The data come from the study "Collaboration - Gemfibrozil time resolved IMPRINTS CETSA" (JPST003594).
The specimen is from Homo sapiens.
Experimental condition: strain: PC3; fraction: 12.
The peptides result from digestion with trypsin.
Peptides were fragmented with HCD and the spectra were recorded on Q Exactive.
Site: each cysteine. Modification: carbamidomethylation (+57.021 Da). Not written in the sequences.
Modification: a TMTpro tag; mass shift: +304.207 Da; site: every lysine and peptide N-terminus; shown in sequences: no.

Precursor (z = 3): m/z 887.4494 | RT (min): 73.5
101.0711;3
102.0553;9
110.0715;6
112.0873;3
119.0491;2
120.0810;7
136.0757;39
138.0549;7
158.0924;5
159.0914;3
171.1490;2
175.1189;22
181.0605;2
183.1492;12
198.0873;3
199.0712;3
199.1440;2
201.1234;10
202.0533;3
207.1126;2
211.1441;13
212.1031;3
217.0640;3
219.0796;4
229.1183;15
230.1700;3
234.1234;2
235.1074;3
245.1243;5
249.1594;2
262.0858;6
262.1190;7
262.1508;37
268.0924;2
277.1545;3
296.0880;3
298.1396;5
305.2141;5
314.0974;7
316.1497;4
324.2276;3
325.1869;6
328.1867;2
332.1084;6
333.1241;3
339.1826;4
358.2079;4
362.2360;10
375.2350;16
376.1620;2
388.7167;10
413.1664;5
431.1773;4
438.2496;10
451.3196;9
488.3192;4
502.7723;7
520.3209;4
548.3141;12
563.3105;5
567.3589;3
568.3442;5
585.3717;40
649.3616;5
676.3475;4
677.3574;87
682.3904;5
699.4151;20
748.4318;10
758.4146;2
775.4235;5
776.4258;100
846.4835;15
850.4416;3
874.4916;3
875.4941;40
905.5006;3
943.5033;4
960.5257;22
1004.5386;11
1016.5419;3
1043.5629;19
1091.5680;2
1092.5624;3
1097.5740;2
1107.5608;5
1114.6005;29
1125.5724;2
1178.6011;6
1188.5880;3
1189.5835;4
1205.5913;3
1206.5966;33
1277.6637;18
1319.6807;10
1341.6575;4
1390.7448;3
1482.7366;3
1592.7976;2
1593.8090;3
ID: GWEVVESDLYAM(ox)NFNPIISR
Posterior probability: 99%
Close rivals: none
Elemental formula: C114[13C]7H183N27[15N]2O36S; Monoisotopic mass: 2659.3277 Da; Explained intensity: 88%; Source protein: NAD(P)H dehydrogenase [quinone] 1 (NQO1, P15559); Protein's organism: Homo sapiens; Observed mass: 2659.326 Da; Residues whose order the peaks leave open: none
Interpreted peaks:
776.43: b4
677.36: b3
585.37: y5
875.49: b5
136.08: immonium Y
262.15: y2
1206.60: b8
1114.60: y10-64
960.53: y8
175.12: y1
699.42: y6
1043.56: y9-64
1277.66: y11-64
375.24: y3
846.48: y7
229.12: int(EV)
211.14: int(PI)
183.15: int(PI-28)
548.31: b2
1004.54: b6
362.24: b1
748.43: a4
1319.68: b9
201.12: int(IS)
102.06: immonium E
120.08: immonium F
262.12: int(NF)
314.10: int(ESD-18)
332.11: int(ESD)
325.19: int(NPI)
1178.60: y10
262.09: int(M(ox)N)
305.21: intact tag
649.36: a3
568.34: y5-17
1107.56: y9
158.09: y1-17
245.12: y2-17
682.39: y6-17
298.14: int(VES-18)
219.08: int(AM(ox))
520.32: a2
358.21: y3-17
1341.66: y11
943.50: y8-17
431.18: int(VESD)
488.32: y4
316.15: int(VES)
1189.58: b8-18 M+1
1593.81: y14-64 M+1
1188.59: b8-18
324.23: int(PII)
1390.74: y12-64
212.10: int(NP)
112.09: immonium R-17
277.15: int(LY)
333.12: int(AM(ox)N)
1482.74: b10
159.09: immonium W
235.11: int(YA)
567.36: y5-18
1092.56: b7 M+1
234.12: int(NF-28)
207.11: int(YA-28)
1091.57: b7
249.16: int(LY-28)
199.14: int(VV)
758.41: b4-18
1592.80: y14-64
376.16: int(NFN)
328.19: int(EVV)
171.15: int(VV-28)